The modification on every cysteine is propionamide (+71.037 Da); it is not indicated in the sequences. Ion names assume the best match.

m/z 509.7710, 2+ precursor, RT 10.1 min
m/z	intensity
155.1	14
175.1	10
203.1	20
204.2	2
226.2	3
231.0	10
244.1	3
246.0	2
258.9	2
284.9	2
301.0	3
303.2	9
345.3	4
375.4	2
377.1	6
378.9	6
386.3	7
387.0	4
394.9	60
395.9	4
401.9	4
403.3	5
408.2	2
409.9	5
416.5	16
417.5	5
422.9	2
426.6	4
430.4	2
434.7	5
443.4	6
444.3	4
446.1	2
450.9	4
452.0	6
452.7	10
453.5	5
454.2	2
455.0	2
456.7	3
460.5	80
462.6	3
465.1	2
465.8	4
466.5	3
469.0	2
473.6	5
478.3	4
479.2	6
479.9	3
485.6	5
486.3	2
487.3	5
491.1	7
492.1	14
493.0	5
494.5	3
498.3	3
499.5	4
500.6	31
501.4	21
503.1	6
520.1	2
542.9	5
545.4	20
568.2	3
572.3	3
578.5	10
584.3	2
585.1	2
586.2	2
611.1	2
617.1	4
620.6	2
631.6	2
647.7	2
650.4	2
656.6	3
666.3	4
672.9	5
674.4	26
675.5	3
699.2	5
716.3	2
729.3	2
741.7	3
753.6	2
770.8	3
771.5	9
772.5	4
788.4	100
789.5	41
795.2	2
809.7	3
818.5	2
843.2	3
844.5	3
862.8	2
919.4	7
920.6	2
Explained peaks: y6 (788.4), y7++ (460.5), y6++ (394.9), y6 13C (789.5), prec-H2O++ (500.6), y5 (674.4), y4 (545.4), a2 (203.1), y3 (416.5), y1 (175.1), b2 (231.0), y2 (303.2), y7 (919.4), y3 13C (417.5), b7 (844.5), y5 13C (675.5), b5-NH3 (586.2), y7 13C (920.6), b6 (716.3)
Candidates, best first:
1. VMNEELKR: very high
Chemical formula: C42H75N13O14S; Error: -0.3 ppm; Share of listed intensity explained: 57%; Bonds covered: 7 of 7; Protein's organism: Eubacterium maltosivorans; Neutral mass: 1017.527 Da; Order not shown by the fragments: none

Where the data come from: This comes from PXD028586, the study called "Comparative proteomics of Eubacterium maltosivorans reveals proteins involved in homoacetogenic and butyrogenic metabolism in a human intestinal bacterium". Sample organism: Eubacterium maltosivorans. The sample: material: cells; time: late exponential phase. Digested with trypsin. Setup: LTQ Orbitrap, CID. Fragment m/z values are accurate only to about 0.5.